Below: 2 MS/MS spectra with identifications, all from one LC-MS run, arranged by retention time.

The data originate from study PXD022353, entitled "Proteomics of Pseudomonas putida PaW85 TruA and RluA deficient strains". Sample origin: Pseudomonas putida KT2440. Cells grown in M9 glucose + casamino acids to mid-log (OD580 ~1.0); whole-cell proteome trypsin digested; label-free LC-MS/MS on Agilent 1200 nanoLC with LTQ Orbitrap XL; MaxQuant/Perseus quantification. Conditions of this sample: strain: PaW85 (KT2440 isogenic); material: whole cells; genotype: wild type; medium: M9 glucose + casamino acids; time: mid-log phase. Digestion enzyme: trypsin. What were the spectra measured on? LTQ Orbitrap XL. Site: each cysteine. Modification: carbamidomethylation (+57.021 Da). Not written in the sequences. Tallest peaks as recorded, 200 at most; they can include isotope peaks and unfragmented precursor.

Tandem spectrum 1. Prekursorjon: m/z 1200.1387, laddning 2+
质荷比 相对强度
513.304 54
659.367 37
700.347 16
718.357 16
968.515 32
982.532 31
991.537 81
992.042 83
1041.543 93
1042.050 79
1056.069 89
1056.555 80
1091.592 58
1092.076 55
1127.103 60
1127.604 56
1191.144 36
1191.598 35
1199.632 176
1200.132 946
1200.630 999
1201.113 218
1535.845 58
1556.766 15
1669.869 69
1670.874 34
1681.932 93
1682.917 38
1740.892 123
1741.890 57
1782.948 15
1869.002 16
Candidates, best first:
* LGFPMATPELRDEVLAKLEAAQ (confidence 99%)
Labelled peaks: 659.37 y6, 700.35 b7-H2O, 718.36 b7, 982.53 b18-H2O++, 991.54 b18++, 992.04 b18++ 13C, 1041.54 y19++, 1042.05 y19++ 13C, 1056.07 b19++, 1091.59 b20++, 1127.10 b21++, 1127.60 b21++ 13C, 1191.14 p-H2O++, 1191.60 p-NH3++, 1200.13 p++, 1200.63 p++ 13C, 1556.77 b14, 1669.87 b15, 1670.87 b15 13C, 1681.93 y15, 1740.89 b16, 1741.89 b16 13C, 1782.95 y16, 1869.00 b17

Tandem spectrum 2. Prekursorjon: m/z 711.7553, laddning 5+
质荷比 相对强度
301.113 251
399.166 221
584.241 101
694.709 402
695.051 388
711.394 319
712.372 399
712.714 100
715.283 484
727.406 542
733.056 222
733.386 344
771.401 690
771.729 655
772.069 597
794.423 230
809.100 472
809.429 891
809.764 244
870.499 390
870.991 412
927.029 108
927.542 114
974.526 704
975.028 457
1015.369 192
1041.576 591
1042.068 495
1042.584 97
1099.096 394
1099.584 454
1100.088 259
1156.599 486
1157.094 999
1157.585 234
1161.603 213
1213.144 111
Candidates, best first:
* DGQPWDANM(ox)VLDDGGDLTELLHKKYPQVLDR (confidence 90%)
Labelled peaks: 301.11 b3, 399.17 internal-PWD, 584.24 b5, 694.71 y18+++, 727.41 y6, 733.06 y19+++, 733.39 y19+++ 13C, 771.40 y20+++, 771.73 y20+++ 13C, 772.07 y20+++ 13C2, 809.10 y21+++, 809.43 y21+++ 13C, 809.76 y21+++ 13C2, 870.50 y14++, 927.03 y15++, 1041.58 y18++, 1099.10 y19++, 1156.60 y20++, 1157.09 y20++ 13C, 1157.59 y20++ 13C2, 1213.14 y21++